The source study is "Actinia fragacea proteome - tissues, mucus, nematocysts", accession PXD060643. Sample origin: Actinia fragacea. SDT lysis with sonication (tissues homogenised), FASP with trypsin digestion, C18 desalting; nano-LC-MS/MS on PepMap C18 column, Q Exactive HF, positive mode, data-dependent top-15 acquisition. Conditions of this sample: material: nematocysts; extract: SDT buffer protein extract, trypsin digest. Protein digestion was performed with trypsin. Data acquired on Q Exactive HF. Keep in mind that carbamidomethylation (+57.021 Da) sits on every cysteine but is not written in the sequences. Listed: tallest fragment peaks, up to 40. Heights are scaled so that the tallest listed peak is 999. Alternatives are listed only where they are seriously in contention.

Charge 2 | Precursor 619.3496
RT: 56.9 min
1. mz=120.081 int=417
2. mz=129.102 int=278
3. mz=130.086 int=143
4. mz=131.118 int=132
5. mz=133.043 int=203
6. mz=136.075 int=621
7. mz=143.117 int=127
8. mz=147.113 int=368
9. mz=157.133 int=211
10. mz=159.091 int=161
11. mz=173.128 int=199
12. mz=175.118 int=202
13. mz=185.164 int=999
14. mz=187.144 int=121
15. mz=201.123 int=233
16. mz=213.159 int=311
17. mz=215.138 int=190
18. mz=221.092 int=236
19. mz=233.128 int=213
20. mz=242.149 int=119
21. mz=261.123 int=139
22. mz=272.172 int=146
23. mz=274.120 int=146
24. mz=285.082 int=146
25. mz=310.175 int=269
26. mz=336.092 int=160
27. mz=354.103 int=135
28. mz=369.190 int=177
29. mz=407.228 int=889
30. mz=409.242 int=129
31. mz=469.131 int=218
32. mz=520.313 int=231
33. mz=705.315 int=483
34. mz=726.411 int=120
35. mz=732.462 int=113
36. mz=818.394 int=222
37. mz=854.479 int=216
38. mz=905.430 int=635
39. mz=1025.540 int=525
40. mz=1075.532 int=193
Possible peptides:
1) VIGNGAFGLVYK (almost certain)
Modified residues: none | Molecular formula: C59H92N14O15 | Monoisotopic mass: 1236.6867 Da | Error: -1.6 ppm | Measured neutral mass: 1236.685 Da
Ions assigned:
120.081 → imm F
129.102 → y1-H2O
130.086 → y1-NH3
136.075 → imm Y
147.113 → y1
185.164 → a2
213.159 → b2
310.175 → y2
409.242 → y3
726.411 → y6
854.479 → y8
1025.540 → y10